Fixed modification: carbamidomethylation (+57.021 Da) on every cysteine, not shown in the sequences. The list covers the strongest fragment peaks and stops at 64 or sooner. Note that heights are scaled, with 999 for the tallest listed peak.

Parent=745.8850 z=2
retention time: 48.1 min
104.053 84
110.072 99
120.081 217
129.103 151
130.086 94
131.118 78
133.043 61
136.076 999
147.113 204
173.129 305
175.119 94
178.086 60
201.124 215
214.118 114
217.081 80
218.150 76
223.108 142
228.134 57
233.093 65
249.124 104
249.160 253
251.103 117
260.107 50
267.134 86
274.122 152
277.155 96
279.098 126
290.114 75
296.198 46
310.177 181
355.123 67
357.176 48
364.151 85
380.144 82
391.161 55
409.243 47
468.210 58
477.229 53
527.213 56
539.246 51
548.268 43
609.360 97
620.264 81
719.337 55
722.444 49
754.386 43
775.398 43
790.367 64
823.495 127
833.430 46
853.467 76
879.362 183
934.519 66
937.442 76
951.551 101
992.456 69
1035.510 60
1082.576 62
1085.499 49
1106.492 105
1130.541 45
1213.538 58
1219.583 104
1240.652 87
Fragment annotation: 147.11 y1, 310.18 y2, 409.24 y3, 609.36 y5, 722.44 y6, 823.50 y7, 951.55 y8, 1082.58 y9, 1240.65 y11, 251.10 b2, 129.10 y1-H2O, 130.09 y1-NH3, 934.52 y8-NH3, 233.09 b2-H2O, 290.11 b3-H2O, 391.16 b4-H2O, 223.11 a2, 104.05 Imm-M, 136.08 Imm-Y
Potential peptides:
1) YSGTMQTISLVYK: firm, 99%
PTMs: none
Calculated mass: 1489.7487 Da
Precursor mass error: +4.5 ppm
Intensity explained: 41%
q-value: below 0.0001
Residues the ladder does not order: Y1-S2, G3-T4, S9-L10

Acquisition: Digest: trypsin. Precursor fragmentation: HCD.